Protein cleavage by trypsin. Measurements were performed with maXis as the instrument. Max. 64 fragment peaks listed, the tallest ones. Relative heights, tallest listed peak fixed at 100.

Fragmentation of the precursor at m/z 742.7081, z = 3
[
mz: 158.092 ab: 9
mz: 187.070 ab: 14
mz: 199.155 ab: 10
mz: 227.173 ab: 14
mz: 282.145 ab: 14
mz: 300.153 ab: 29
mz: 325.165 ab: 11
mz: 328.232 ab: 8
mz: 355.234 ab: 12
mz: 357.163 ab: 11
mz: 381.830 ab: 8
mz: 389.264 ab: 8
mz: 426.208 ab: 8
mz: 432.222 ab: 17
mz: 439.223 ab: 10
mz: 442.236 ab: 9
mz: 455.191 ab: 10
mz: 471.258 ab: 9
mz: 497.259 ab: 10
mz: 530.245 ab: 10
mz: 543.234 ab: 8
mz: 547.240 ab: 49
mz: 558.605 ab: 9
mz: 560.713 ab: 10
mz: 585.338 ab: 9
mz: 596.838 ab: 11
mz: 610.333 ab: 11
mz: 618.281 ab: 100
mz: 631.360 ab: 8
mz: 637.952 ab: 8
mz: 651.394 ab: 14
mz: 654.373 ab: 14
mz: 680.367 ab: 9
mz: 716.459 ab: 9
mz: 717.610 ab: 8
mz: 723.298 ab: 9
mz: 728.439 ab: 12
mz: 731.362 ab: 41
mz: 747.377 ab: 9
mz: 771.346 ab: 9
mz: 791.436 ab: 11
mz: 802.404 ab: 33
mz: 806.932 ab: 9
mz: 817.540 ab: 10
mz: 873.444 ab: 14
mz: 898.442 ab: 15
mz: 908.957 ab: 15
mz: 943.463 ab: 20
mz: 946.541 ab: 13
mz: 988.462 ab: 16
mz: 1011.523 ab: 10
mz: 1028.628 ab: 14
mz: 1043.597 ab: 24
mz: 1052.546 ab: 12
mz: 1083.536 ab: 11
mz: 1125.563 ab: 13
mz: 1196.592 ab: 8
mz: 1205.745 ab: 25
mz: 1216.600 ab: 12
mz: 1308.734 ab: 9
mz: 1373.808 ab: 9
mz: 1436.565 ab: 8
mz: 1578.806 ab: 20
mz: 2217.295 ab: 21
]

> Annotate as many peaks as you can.
mz,ion
158.092,y1-NH3
187.070,int AD
282.145,b3-H2O
300.153,b3
355.234,int IGLA
432.222,y4
547.240,y5
618.281,y6
654.373,b7
731.362,y7
802.404,y8
873.444,y9
898.442,b9
988.462,y10
1011.523,b10
1083.536,y11-H2O
1125.563,b12

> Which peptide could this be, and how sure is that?
AVEIGLADEIGGLDAAIADAADR
Assignment confidence: very strong
Could also be: none

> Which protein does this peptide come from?
Proteinase IV homolog (edp, Q9HRN3), residues 214 to 236.

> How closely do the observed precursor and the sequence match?
Calculated m/z: 742.7131; error: -6.8 ppm.